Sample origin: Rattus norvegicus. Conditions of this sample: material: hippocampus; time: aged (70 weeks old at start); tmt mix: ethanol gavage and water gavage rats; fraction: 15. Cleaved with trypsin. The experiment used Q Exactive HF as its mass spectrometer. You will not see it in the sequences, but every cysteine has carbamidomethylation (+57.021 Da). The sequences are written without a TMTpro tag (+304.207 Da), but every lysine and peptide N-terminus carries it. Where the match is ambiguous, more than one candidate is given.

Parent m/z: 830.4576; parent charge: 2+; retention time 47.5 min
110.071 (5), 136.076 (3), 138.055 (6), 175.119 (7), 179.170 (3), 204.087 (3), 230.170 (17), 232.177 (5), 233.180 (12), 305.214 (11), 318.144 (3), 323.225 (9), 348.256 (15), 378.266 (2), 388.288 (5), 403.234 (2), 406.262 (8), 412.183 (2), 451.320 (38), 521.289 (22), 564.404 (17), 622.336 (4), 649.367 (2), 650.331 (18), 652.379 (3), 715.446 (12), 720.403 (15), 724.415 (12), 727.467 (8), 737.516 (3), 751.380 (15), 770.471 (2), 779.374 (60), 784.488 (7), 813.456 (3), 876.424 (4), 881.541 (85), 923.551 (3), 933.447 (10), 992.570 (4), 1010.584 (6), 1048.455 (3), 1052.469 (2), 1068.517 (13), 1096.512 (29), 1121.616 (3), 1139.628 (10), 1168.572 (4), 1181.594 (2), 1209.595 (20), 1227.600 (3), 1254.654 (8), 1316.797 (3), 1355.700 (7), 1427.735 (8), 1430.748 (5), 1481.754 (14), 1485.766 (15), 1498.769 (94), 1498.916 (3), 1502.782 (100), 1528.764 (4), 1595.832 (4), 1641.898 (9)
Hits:
* TDEEPGYIK (very strong)
Chemical formula: C62[13C]14H120N12[15N]4O24 | Error: -0.4 ppm | Cleavages seen: 8 of 8 | Protein: Glutamate receptor ionotropic, NMDA 2B (Grin2b, Q00960) | Residues the ladder does not order: none
Peak labels:
110.071 (5) (n/a), 136.076 (3) (immonium Y), 138.055 (6) (n/a), 175.119 (7) (n/a), 179.170 (3) (n/a), 204.087 (3) (n/a), 230.170 (17) (n/a), 232.177 (5) (n/a), 233.180 (12) (n/a), 305.214 (11) (tag ion), 318.144 (3) (int(PGY)), 323.225 (9) (n/a), 348.256 (15) (n/a), 378.266 (2) (a1), 388.288 (5) (n/a), 403.234 (2) (n/a), 406.262 (8) (b1), 412.183 (2) (n/a), 451.320 (38) (y1), 521.289 (22) (b2), 564.404 (17) (y2), 622.336 (4) (a3), 649.367 (2) (n/a), 650.331 (18) (b3), 652.379 (3) (n/a), 715.446 (12) (n/a), 720.403 (15) (n/a), 724.415 (12) (n/a), 727.467 (8) (y3), 737.516 (3) (n/a), 751.380 (15) (a4), 770.471 (2) (n/a), 779.374 (60) (b4), 784.488 (7) (y4), 813.456 (3) (n/a), 876.424 (4) (b5), 881.541 (85) (y5), 923.551 (3) (n/a), 933.447 (10) (b6), 992.570 (4) (y6-H2O), 1010.584 (6) (y6), 1048.455 (3) (n/a), 1052.469 (2) (n/a), 1068.517 (13) (a7), 1096.512 (29) (b7), 1121.616 (3) (y7-H2O), 1139.628 (10) (y7), 1168.572 (4) (n/a), 1181.594 (2) (a8), 1209.595 (20) (b8), 1227.600 (3) (n/a), 1254.654 (8) (y8), 1316.797 (3) (n/a), 1355.700 (7) (n/a), 1427.735 (8) (n/a), 1430.748 (5) (n/a), 1481.754 (14) (n/a), 1485.766 (15) (n/a), 1498.769 (94) (n/a), 1498.916 (3) (n/a), 1502.782 (100) (n/a), 1528.764 (4) (n/a), 1595.832 (4) (n/a), 1641.898 (9) (n/a)